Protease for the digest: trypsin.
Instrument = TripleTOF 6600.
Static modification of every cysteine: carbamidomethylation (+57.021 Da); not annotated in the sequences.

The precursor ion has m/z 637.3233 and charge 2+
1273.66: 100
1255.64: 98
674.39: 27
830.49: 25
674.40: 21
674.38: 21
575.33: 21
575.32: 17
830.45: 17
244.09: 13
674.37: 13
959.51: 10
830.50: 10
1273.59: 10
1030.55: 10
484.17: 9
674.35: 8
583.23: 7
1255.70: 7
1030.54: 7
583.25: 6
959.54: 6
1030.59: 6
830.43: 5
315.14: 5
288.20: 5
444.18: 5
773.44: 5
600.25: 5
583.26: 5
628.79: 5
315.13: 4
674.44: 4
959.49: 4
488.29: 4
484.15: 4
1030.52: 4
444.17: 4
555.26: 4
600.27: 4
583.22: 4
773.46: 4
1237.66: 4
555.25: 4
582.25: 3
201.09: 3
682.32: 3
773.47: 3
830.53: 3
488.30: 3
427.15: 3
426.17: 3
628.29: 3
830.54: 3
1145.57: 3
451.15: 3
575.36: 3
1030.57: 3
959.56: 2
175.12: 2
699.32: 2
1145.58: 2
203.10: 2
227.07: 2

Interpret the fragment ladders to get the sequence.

Charge 2+ and m/z 637.3233 put the neutral mass of the precursor at 1272.632 Da.

y ions read from the C-terminal end; the starting point is water plus a proton (19.018):
y1 175.12: +156.10 = R
y2 288.20: +113.08 = L/I
y(n) 575.32: +287.12 = possibly T + W
y(n) 674.38: +99.06 = V
y(n) 773.46: +99.08 = V
y(n) 830.49: +57.03 = G
y(n) 1030.55: +200.06 = possibly A + E
y(n) 1145.58: +115.03 = D
From the last y ion up to MH+: 128.06 = Q

Take a proton (1.007) as the start and read the b series from the N-terminus:
b2 244.09: +243.08 = possibly D + Q, or E + N, or G + W
b3 315.13: +71.04 = A
b4 444.17: +129.04 = E
b6 600.25: +156.08 = possibly G + V

From these steps alone: QDAEGVV(287.12 Da)LR. Leu and Ile weigh the same, so both are written L.

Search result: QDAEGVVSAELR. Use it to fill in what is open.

SAE weighs 287.112, for the gap of 287.12.
The whole peptide comes to 1272.631 Da, against 1272.632 measured.

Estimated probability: 99%
Peak assignments: 175.12 y1, 227.07 b2-NH3, 244.09 b2, 288.20 y2, 315.13 b3, 426.17 b4-H2O, 444.17 b4, 484.17 b5-NH3, 575.32 y5, 582.25 b6-H2O, 583.23 b6-NH3, 600.25 b6, 674.38 y6, 773.46 y7, 830.49 y8, 959.51 y9, 1030.55 y10, 1145.58 y11